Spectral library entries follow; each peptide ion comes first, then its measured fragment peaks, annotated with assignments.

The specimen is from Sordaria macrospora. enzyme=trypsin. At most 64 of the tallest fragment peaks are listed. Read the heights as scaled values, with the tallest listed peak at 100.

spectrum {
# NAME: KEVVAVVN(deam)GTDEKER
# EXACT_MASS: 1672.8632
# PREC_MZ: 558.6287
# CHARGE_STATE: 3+
129.102 : 25
143.117 : 3 int VA-CO
155.118 : 1
171.113 : 6 int VA
171.149 : 6 int VV-CO
175.119 : 7 y1
183.149 : 3
198.013 : 1
199.144 : 5 int VV
201.124 : 3 int EV-CO
215.103 : 1 int VN(deam)
225.161 : 2
229.118 : 3 int EV
240.134 : 9 b2-H2O
241.118 : 3 b2-NH3
258.144 : 4 b2
270.182 : 13 int VVA
272.148 : 2 y4-H2O^2
304.162 : 3 y2
310.176 : 3 int EVV-H2O
328.186 : 3 int EVV
338.666 : 1 y5^2
339.203 : 3 b3-H2O
340.186 : 3 b3-NH3
341.254 : 2
357.213 : 7 b3
369.250 : 5 int VVAV
389.191 : 2 y6^2
399.223 : 6 int EVVA
408.695 : 1 y7-H2O^2
428.243 : 1
432.255 : 5 y3
456.283 : 7 b4
466.208 : 2 y8-H2O^2
475.214 : 12 y8^2
482.298 : 1
498.293 : 2
499.323 : 2 a5
510.286 : 4 b5-NH3
515.742 : 1 y9-H2O^2
527.319 : 27 b5
543.285 : 1 y4-H2O
561.299 : 13 y4
598.395 : 6 a6
608.375 : 2 b6-H2O
609.362 : 2 b6-NH3
609.801 : 2 y11^2
626.387 : 46 b6
659.330 : 3 y12^2
676.325 : 10 y5
725.459 : 6 b7
777.377 : 7 y6
816.376 : 3 y7-H2O
834.399 : 34 y7
840.487 : 1 b8
897.509 : 1 b9
931.411 : 7 y8-H2O
932.396 : 7 y8-NH3
949.419 : 100 y8
1030.475 : 7 y9-H2O
1048.490 : 40 y9
1147.552 : 5 y10
1200.582 : 1 y11-H2O
1218.600 : 7 y11
}
Match probability: 0.99

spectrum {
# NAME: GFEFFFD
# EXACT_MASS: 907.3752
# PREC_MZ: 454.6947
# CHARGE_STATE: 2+
74.024 : 2
86.008 : 1
86.075 : 1
86.097 : 2
88.040 : 9 immonium D
115.369 : 1
116.034 : 7 y1-H2O
120.081 : 100 immonium F
126.452 : 1
126.465 : 1
126.482 : 1
126.492 : 1
134.045 : 36 y1
177.102 : 30 a2
205.097 : 21 b2
214.098 : 1
222.126 : 1
249.124 : 4 int FE-CO
267.149 : 15 int FF-CO
277.117 : 11 int FE
279.148 : 5
281.113 : 11 y2
295.144 : 6 int FF
307.143 : 9
334.140 : 13 b3
352.166 : 6
379.165 : 2
406.171 : 2
424.184 : 2 int FEF
436.186 : 9
446.261 : 2
481.211 : 3 b4
501.379 : 2
600.282 : 2
}
Match probability: 0.95

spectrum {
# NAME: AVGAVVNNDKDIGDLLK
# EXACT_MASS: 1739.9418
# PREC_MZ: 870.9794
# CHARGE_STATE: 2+
129.102 : 14 y1-H2O
130.086 : 12 y1-NH3
143.118 : 24 a2
147.113 : 27 y1
171.113 : 20 b2
197.129 : 6
228.134 : 59 b3
260.197 : 21 y2
271.176 : 26 a4
286.139 : 5 int DIG
299.172 : 97 b4
327.203 : 13 int VGAV
353.218 : 12
370.245 : 28 a5
373.281 : 21 y3
398.239 : 58 b5
452.288 : 6
469.313 : 6 a6
497.310 : 9 b6
545.329 : 25 y5
622.828 : 15 y11^2
658.413 : 42 y6
672.362 : 33 y12^2
684.842 : 11 b14^2
700.329 : 7
721.891 : 22 y13^2
757.414 : 11 y14^2
773.441 : 18 y7
777.415 : 5 y15-NH3^2
785.924 : 47 y15^2
799.396 : 5
835.464 : 9 y16^2
853.449 : 6
861.963 : 6
862.468 : 17 p-NH3^2
901.536 : 26 y8
913.440 : 5
971.444 : 10
985.461 : 8
1016.559 : 15 y9
1070.515 : 6
1083.544 : 23 b11
1084.530 : 11
1098.543 : 7
1113.587 : 7 y10-NH3
1130.602 : 31 y10
1196.633 : 11 b12
1197.612 : 11
1198.571 : 8
1226.646 : 5 y11-H2O
1227.625 : 27 y11-NH3
1244.651 : 100 y11
1245.632 : 7
1292.638 : 5
1311.653 : 6
1325.685 : 11
1326.688 : 15 y12-NH3
1343.708 : 100 y12
1368.679 : 26 b14
1424.750 : 9
1442.785 : 30 y13
1481.758 : 10 b15
1570.836 : 17 y15
1594.840 : 8 b16
}
Match probability: 0.99

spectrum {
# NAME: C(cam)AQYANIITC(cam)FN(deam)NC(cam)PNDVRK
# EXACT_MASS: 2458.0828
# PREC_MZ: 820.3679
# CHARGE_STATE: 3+
186.088 : 12 int AN
187.054 : 11
200.103 : 3 int AQ
200.139 : 12 int NI-CO
204.080 : 65 a2
215.049 : 4
228.134 : 8 int NI
232.075 : 42 b2
247.107 : 6
249.103 : 7
262.086 : 6 int TC(cam)
264.135 : 6
274.188 : 6
280.111 : 4
299.170 : 12 int ANI
303.214 : 9 y2
341.219 : 4 int NII
342.124 : 5 b3-H2O
343.107 : 8 b3-NH3
349.150 : 13 int YAN
360.133 : 65 b3
363.167 : 5 int AQY
402.282 : 39 y3
412.256 : 4 int ANII
434.243 : 8
460.184 : 7
462.238 : 12
506.171 : 4 b4-NH3
523.194 : 9 b4
573.269 : 18
632.787 : 4 y10^2
637.259 : 3
708.273 : 12 b6
711.379 : 3 y6-NH3
728.403 : 51 y6
763.833 : 5
803.355 : 5 b7-H2O
804.335 : 14 b7-NH3
874.384 : 5
876.419 : 3 y14^2
876.909 : 4
888.437 : 29 y7
968.950 : 6 y16^2
969.458 : 19
981.512 : 6
985.445 : 5 y8-NH3
1002.477 : 100 y8
1042.463 : 3
1099.487 : 6 y9-H2O
1100.472 : 6 y9-NH3
1115.005 : 6
1117.500 : 74 y9
1247.554 : 3 y10-NH3
1264.563 : 20 y10
1265.584 : 17
1424.603 : 35 y11
1426.576 : 3
1508.609 : 15 y12-NH3
1525.657 : 56 y12
1527.628 : 9
1638.727 : 30 y13
1865.854 : 21 y15
2099.957 : 34 y17
2210.987 : 23 y18-NH3
}
Match probability: 0.98